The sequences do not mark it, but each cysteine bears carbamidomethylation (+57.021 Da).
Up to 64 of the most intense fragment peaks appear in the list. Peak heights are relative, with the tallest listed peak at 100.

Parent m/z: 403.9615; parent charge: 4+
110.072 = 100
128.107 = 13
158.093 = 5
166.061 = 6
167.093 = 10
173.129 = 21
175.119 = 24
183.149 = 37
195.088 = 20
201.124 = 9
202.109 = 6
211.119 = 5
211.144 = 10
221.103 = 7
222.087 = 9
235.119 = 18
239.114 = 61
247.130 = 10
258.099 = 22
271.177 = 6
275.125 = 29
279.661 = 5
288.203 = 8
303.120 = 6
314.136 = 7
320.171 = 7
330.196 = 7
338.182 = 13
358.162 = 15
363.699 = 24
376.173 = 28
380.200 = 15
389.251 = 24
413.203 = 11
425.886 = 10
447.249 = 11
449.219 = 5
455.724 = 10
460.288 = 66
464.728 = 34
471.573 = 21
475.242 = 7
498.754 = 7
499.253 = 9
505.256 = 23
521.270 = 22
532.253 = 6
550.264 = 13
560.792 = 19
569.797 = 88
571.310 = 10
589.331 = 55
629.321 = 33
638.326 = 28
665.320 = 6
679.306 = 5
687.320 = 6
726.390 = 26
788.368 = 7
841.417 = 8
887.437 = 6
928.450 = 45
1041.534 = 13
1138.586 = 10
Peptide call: VTHHPISDHEATLR
Est. probability: 50%
Other candidates: VTHHPLSDHEATLR [50%]
Mass alone cannot separate the I and L versions.
Peak identities for the first candidate:
ion	m/z
imm H	110.072
y10++	569.797
y4	460.288
internal-TH	239.114
y5	589.331
y8	928.450
internal-PI-CO	183.149
y8++	464.728
y11-H2O++	629.321
internal-HH	275.125
internal-THH	376.173
y11++	638.326
y6	726.390
y1	175.119
y6++	363.699
y3	389.251
y13+++	505.256
y9++	521.270
a2	173.129
y12+++	471.573
y10-H2O++	560.792
internal-HP	235.119
internal-THH-H2O	358.162
y10+++	380.200
internal-PISDH	550.264
y9	1041.534
b3	338.182
internal-PISD	413.203
a4	447.249
internal-HH-CO	247.130
internal-PI	211.144
y11+++	425.886
y10	1138.586
y8-H2O++	455.724
b2	201.124
y7	841.417
y2	288.203
b4	475.242
internal-TH-H2O	221.103
b3-H2O	320.171
y2-NH3	271.177
b8	887.437
internal-TH-CO	211.119
internal-PISDHE	679.306
y1-NH3	158.093

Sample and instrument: Sample from Homo sapiens. Fragmentation | HCD.